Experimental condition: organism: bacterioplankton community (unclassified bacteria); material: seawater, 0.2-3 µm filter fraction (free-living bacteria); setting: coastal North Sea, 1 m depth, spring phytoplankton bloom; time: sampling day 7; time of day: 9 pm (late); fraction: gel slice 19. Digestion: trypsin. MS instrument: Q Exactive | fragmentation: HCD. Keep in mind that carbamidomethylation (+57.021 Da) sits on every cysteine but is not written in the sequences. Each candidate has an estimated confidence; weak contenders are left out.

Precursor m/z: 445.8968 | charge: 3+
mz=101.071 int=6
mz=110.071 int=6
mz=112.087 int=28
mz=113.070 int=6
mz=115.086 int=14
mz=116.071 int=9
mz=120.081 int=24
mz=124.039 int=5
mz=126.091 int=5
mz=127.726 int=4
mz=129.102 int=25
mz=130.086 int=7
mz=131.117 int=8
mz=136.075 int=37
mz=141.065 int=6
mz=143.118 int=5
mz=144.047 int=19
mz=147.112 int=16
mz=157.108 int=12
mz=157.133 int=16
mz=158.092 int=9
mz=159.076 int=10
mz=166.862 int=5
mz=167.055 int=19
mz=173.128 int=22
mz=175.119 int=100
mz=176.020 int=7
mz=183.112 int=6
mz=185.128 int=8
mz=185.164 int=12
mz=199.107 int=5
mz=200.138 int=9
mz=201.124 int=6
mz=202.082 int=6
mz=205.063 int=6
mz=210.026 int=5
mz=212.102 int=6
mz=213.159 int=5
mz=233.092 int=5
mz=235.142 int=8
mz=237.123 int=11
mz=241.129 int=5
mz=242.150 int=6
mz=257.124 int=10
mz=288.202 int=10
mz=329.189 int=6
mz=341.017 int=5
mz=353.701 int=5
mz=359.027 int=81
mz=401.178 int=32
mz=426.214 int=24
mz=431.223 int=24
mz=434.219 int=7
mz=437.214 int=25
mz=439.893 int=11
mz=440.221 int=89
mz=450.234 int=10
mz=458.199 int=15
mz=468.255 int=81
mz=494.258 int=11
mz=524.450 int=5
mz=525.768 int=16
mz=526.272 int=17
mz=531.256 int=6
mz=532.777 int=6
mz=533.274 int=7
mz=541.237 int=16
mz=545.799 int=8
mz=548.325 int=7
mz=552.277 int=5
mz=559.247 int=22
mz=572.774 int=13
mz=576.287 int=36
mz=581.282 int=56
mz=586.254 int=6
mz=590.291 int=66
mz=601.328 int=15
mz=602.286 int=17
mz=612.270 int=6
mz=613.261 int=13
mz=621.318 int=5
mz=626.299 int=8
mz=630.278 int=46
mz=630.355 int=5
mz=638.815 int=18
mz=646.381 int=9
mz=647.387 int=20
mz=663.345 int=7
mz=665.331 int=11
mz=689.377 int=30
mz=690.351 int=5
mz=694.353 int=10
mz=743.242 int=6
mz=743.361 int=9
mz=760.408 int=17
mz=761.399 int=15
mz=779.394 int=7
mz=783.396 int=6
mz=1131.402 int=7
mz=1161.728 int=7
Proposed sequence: REDGTAIRFDR
Conf.: 99%
Elemental formula: C55H90N20O19
Error: -0.4 ppm
Intensity explained: 55%
Bond coverage: 9 of 10
Precursor neutral mass: 1334.669 Da
Residues whose order the peaks leave open: F9-D10
Annotated peaks: {"112.087": "imm(R-NH3)", "120.081": "imm(F)", "141.065": "internal-GT-H2O", "157.108": "y1-H2O", "157.133": "internal-AI-CO", "158.092": "y1-NH3", "159.076": "internal-GT", "175.119": "y1", "185.128": "internal-AI", "353.701": "y5^2", "401.178": "b3", "437.214": "y3", "439.893": "p-H2O^3", "440.221": "p-NH3^3", "450.234": "b8^2", "458.199": "b4", "468.255": "y8^2", "525.768": "y9^2", "526.272": "y9^2 iso1", "541.237": "b5-H2O", "559.247": "b5", "572.774": "b10-NH3^2", "576.287": "y4-NH3", "581.282": "b10^2", "590.291": "y10^2", "602.286": "a6", "612.270": "b6-H2O", "613.261": "b6-NH3", "630.278": "b6", "689.377": "y5-NH3", "743.361": "b7", "760.408": "y6-NH3"}